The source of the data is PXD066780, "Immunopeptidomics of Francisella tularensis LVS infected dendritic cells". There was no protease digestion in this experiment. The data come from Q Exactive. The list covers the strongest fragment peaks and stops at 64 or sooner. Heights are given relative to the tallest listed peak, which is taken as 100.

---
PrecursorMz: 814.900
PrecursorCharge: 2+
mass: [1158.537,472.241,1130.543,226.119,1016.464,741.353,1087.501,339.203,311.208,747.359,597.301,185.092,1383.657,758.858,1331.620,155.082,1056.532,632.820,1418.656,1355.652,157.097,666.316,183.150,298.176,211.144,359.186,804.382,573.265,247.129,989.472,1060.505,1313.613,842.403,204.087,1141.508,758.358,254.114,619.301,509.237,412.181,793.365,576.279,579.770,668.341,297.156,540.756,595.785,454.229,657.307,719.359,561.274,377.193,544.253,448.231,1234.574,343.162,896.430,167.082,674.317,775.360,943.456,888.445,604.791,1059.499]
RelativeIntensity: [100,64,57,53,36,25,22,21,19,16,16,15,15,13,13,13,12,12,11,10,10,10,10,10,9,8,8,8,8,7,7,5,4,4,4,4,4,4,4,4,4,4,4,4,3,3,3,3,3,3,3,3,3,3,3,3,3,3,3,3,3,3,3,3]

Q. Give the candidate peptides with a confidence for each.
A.
1. IPSPSSAFTPAHAATSS [high]

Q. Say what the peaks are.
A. 183.150 a2, 211.144 b2, 298.176 b3, 343.162 int(PSSA), 377.193 int(PAHA), 448.231 int(PAHAA), 573.265 y6, 597.301 b12²⁺, 632.820 b13²⁺, 657.307 y14-H2O²⁺, 666.316 y14²⁺, 668.341 b14²⁺, 741.353 y8, 758.358 y16²⁺, 842.403 y9, 888.445 b9, 989.472 y10, 1056.532 b11, 1060.505 y11, 1234.574 y13, 1313.613 y14-H2O, 1331.620 y14, 1418.656 y15

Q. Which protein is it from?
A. PDZ and LIM domain protein 5 (Pdlim5, Q8CI51, Mus musculus), residues 143 to 159.

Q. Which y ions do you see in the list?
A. y6, y8, y9, y10, y11, y13, y14, y15 and y16.

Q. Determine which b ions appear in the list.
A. b2, b3, b9, b11, b12, b13 and b14.